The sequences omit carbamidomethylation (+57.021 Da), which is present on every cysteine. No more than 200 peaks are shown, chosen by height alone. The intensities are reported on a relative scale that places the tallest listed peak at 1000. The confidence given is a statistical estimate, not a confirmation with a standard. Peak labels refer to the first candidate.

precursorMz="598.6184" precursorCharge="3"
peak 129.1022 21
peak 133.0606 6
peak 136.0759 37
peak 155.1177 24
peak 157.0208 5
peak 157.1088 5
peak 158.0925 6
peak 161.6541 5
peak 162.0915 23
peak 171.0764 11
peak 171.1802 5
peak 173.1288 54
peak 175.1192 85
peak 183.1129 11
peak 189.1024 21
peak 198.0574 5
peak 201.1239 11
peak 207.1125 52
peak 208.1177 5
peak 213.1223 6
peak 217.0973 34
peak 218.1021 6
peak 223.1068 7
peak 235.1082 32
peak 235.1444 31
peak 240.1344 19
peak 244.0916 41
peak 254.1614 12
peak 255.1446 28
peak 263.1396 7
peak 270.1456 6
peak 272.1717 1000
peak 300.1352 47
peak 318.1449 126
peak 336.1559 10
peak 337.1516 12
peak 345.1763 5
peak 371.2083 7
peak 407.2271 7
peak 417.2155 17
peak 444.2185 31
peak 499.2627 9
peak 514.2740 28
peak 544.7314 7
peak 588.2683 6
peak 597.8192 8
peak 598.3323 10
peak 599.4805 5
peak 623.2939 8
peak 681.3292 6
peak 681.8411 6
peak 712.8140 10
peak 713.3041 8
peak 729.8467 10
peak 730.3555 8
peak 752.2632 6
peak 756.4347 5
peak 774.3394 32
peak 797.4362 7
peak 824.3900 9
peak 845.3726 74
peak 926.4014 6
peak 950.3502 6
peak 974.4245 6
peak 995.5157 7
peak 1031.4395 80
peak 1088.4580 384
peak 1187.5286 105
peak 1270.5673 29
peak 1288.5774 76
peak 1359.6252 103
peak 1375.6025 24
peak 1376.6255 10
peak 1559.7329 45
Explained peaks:
  136.0759 immonium Y
  157.1088 y1-H2O
  158.0925 y1-NH3
  173.1288 internal SL-CO
  175.1192 y1
  183.1129 internal SL-H2O
  201.1239 internal SL
  207.1125 a2
  208.1177 a2 iso1
  217.0973 b2-H2O
  218.1021 b2-H2O iso1
  235.1082 b2
  254.1614 y2-H2O
  255.1446 y2-NH3
  272.1717 y2
  318.1449 b3-H2O
  336.1559 b3
  345.1763 internal SSLG
  729.8467 y14(2+)
  1559.7329 y15
Best hit: SFTTGSSSSLGYYSPPR (confidence 60%)
Neutral mass: 1792.833 Da

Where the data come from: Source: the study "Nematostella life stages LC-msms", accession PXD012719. organism=Nematostella vectensis. Protease used: trypsin. The instrument in this experiment was Q Exactive. Fragments with a clear isotope pattern were recalculated as singly charged ions.